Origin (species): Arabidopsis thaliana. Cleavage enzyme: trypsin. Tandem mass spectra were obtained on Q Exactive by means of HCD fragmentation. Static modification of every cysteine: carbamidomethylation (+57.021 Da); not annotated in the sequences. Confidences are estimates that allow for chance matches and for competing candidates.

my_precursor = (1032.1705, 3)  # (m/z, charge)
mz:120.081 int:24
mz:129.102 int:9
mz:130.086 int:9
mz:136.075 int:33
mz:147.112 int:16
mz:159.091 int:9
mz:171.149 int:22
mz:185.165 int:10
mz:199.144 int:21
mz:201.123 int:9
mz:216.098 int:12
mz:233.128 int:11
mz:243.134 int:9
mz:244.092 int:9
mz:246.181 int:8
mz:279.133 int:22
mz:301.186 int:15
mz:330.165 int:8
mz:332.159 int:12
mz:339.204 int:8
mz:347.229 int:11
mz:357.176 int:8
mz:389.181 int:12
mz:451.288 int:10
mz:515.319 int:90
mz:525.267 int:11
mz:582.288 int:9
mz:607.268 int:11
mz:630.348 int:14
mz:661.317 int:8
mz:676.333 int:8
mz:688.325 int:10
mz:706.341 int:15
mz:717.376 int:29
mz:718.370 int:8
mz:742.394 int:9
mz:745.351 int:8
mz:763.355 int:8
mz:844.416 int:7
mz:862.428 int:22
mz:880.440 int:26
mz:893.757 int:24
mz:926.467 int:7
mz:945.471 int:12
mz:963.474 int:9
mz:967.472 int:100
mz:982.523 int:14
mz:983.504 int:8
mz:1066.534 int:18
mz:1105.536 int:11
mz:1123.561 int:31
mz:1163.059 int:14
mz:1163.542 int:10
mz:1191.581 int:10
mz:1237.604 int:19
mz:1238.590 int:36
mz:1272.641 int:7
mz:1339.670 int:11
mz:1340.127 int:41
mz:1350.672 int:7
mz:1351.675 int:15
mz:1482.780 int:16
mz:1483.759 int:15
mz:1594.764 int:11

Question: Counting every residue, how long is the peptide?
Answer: A total of 29 residues.

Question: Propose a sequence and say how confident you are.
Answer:
* YSVEQVGVTVEFYGGELNGVSYSDPATVK, probability 99%

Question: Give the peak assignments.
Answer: 967.472 -> y9, 515.319 -> y5, 136.075 -> immonium Y, 1123.561 -> y11, 717.376 -> y7, 880.440 -> y8, 120.081 -> immonium F, 862.428 -> b8, 1237.604 -> y12, 1066.534 -> y10, 147.112 -> y1, 706.341 -> b6, 630.348 -> y6, 332.159 -> b3-H2O, 945.471 -> b9-H2O, 607.268 -> b5, 525.267 -> y10-NH3++, 347.229 -> y3, 1191.581 -> b11, 688.325 -> b6-H2O, 201.123 -> y4-NH3++, 129.102 -> y1-H2O, 244.092 -> int(GGE), 130.086 -> y1-NH3, 243.134 -> int(EL), 963.474 -> b9, 745.351 -> b7-H2O, 357.176 -> int(VEQ), 246.181 -> y2, 330.165 -> int(TVE), 763.355 -> b7, 844.416 -> b8-H2O

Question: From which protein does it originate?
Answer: Photosystem II CP47 reaction center protein (psbB, P56777), residues 390 to 418.

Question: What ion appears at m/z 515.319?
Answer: The peak at m/z 515.319 is assigned to y5, which represents the last 5 residues (PATVK), charge 1+.

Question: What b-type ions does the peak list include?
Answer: b5, b6, b7, b8, b9 and b11.